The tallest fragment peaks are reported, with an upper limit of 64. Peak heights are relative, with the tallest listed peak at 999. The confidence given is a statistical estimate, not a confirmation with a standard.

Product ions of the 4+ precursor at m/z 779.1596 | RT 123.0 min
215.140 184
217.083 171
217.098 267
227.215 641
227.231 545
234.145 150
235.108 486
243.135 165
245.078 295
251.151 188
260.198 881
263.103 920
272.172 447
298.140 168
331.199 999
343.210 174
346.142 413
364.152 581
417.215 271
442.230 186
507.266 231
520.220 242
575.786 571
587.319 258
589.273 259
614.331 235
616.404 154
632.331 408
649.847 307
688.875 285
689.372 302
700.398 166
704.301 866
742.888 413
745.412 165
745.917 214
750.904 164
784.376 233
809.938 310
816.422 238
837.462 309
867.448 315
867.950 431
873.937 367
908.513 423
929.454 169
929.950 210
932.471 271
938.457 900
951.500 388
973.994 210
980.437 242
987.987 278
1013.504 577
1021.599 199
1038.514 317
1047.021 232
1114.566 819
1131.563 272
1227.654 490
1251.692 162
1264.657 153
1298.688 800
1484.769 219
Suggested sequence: DYRPGDPVLHLLLEDETELEYKLDLK 99%
Modifications: none; Chemical formula: C141H221N33O46; Theoretical neutral mass: 3112.5968 Da; Matched intensity: 33%; Bonds covered: 14 of 25; From protein: Unconventional myosin-Va isoform X2 (myo5ab, A0A8M3API9); Taxon: Danio rerio; Order not fixed by the main ion series: D1-G5, P7-L9, T17-E18, E20-Y21, K22-D24, L25-K26
Peaks accounted for:
260.20  y2
507.27  b9(2+)
575.79  b10(2+)
589.27  b5
616.40  y5
632.33  b11(2+)
688.88  b12(2+)
689.37  b12(2+)+i
704.30  b6
745.41  b13(2+)
745.92  b13(2+)+i
809.94  b14(2+)
867.45  b15(2+)
867.95  b15(2+)+i
908.51  y7
973.99  b17-NH3(2+)
1013.50  b9
1021.60  y8
1038.51  b18-NH3(2+)
1047.02  b18(2+)
1251.69  y10
Further peaks fit a co-eluting peptide: FDTVEDFWALYNHIQQPSK [z=3] - y2 234.15, b2 263.10, y3 331.20, b3 364.15, y5 587.32, y6 700.40, y7 837.46, y8 951.50, y9 1114.57, y10 1227.65, y11 1298.69, y12 1484.77

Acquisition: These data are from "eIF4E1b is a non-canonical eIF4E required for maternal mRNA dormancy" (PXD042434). Origin (species): Danio rerio. Digestion enzyme: trypsin. Fragmented using HCD.